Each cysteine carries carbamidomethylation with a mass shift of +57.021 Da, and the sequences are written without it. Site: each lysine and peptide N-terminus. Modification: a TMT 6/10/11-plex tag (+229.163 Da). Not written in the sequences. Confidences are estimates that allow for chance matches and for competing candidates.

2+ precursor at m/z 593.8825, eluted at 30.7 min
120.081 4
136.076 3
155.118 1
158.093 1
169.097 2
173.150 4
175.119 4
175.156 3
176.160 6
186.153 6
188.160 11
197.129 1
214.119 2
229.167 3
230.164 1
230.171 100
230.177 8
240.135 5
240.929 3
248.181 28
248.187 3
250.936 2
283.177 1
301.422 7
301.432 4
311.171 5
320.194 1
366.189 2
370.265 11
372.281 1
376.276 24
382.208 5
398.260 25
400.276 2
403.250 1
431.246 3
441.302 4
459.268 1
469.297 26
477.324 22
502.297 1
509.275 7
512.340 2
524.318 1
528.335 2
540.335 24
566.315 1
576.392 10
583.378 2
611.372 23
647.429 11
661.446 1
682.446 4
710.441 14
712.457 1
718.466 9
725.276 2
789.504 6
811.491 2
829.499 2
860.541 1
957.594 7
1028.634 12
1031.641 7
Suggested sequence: PAAAAVTK 0.99
Mods: only the fixed ones
Formula: C48[13C]8H97N11[15N]2O14
Backbone bonds with an ion: 7 of 7
From protein: Histone H1.2 (H1-2, P15864)
Measured neutral mass: 1185.750 Da
Assignments: 376.276 y1, 477.324 y2, 576.392 y3, 647.429 y4, 718.466 y5, 789.504 y6, 860.541 y7, 398.260 b2, 469.297 b3, 540.335 b4, 611.372 b5, 710.441 b6, 811.491 b7, 370.265 a2, 441.302 a3, 512.340 a4, 583.378 a5, 682.446 a6, 214.119 int. AAA, 230.171 intact tag

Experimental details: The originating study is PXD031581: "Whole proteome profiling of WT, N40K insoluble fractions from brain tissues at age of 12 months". The sample is from Mus musculus. Experimental condition: run type: fraction series; material: hippocampus; time: 12 months of age; extract: RIPA-insoluble fraction (8 M urea, 2% SDS); tmt mix: wild type and N40K transgenic; fraction: 15. The proteins were cleaved with trypsin. MS/MS on Q Exactive HF, fragmentation by HCD.